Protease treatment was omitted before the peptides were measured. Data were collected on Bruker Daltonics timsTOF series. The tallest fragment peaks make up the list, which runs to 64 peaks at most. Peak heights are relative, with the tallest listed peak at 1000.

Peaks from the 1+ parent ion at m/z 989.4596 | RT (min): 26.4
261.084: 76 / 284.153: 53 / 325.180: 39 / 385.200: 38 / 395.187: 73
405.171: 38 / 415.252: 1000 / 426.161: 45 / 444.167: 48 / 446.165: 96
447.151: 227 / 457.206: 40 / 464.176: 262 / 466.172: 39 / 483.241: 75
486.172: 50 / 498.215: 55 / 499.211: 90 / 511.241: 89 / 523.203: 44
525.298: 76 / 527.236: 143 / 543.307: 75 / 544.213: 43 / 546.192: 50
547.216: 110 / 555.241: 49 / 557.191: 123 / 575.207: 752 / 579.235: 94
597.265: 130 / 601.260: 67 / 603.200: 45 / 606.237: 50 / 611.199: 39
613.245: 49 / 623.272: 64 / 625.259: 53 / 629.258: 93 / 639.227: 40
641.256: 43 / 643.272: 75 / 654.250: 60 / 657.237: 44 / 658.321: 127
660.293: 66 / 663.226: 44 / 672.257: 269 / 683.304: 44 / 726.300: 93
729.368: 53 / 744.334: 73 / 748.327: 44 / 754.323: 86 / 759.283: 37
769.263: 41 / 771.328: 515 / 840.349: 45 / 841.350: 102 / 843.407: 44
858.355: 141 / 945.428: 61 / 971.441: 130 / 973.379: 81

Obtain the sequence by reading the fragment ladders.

The precursor has m/z 989.4596 and charge 1+, which gives a neutral mass of 988.452 Da.

The y-ion series, read from the C-terminus, with a start of 19.018 (water plus a proton):
y? 415.252: +396.234 = unidentified residues
y? 543.307: +128.055 = Q
y? 658.321: +115.014 = D
y? 729.368: +71.047 = A
Interval from the last y ion to the full peptide (MH+): 260.09 = possibly E + M

The b-ion series, read from the N-terminus, with a start of 1.007 (one proton):
b2 261.084: +260.077 = possibly E + M
b? 447.151: +186.067 = possibly W, or A + D, or E + G
b? 575.207: +128.056 = Q
b? 672.257: +97.050 = P
b? 771.328: +99.071 = V
b? 858.355: +87.027 = S
MH+ less water exceeds the last b ion by 113.09, corresponding to L/I

Result: <gap 260.077>ADQPVSL, incomplete where a mass is shown. Mass does not tell L from I, so L stands for either.

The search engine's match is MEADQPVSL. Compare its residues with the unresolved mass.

ME accounts for the 260.077 gap (calc. 260.083).
Calculated mass 988.454 Da; observed 988.452 Da.

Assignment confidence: secure
Peak assignments: [(261.084, "b2"), (284.153, "internal-PVS"), (325.180, "internal-QPV"), (415.252, "y4"), (444.167, "internal-EADQ"), (447.151, "b4"), (525.298, "y5-H2O"), (543.307, "y5"), (547.216, "a5"), (557.191, "b5-H2O"), (575.207, "b5"), (654.250, "b6-H2O"), (658.321, "y6"), (672.257, "b6"), (729.368, "y7"), (771.328, "b7"), (840.349, "b8-H2O"), (858.355, "b8"), (971.441, "parent-H2O")]